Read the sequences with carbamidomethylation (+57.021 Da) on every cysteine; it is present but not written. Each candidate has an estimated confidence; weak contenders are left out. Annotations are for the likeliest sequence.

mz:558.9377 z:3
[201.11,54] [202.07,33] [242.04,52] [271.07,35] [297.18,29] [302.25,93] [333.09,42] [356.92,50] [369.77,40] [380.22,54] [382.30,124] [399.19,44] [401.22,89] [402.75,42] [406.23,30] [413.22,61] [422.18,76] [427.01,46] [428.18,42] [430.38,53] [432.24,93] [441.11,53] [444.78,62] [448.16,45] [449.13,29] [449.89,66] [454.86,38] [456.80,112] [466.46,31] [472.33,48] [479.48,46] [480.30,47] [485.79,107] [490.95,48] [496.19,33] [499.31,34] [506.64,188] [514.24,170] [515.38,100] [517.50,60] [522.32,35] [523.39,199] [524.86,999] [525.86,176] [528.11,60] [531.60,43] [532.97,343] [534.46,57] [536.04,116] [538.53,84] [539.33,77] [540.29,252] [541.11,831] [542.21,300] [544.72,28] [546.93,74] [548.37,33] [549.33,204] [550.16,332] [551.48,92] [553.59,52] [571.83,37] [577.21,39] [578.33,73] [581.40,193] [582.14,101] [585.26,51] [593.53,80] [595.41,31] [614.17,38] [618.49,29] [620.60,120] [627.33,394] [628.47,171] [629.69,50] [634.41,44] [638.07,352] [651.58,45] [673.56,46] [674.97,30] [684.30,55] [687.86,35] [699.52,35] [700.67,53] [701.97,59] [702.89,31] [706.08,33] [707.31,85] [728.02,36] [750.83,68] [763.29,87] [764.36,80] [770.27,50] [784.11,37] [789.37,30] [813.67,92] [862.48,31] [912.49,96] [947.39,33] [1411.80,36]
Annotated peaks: [(302.25, "b3"), (333.09, "y3"), (382.30, "y6(2+)"), (401.22, "b4"), (448.16, "y4"), (456.80, "b9(2+)"), (514.24, "b5"), (524.86, "y9(2+)"), (541.11, "b10-18(2+)"), (550.16, "b10(2+)"), (577.21, "y5"), (581.40, "y10(2+)"), (627.33, "b6"), (628.47, "b6 isotope"), (638.07, "y11(2+)"), (684.30, "b7"), (707.31, "b13(2+)"), (763.29, "y6"), (862.48, "y7"), (912.49, "b9")]
Assignment: DDAVLIGEVWEDASR (confident, 99%)
Calculated monoisotopic mass: 1673.7897 Da
Share of listed intensity explained: 44%
Cleavages seen: 11 of 14
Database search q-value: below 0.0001
Order not fixed by the main ion series: D1-A3, S14-R15

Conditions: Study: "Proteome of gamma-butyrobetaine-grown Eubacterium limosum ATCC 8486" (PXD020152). In terms of species, the sample is from Eubacterium limosum. Experimental condition: strain: ATCC 8486; genome: CP019962.1; material: cells; treatment: gamma-butyrobetaine as growth substrate; dose: 50 mM; medium: defined anaerobic low salt medium. enzyme=trypsin. Source instrument: Orbitrap Fusion. MS2 resolution: low (0.5 m/z tolerance).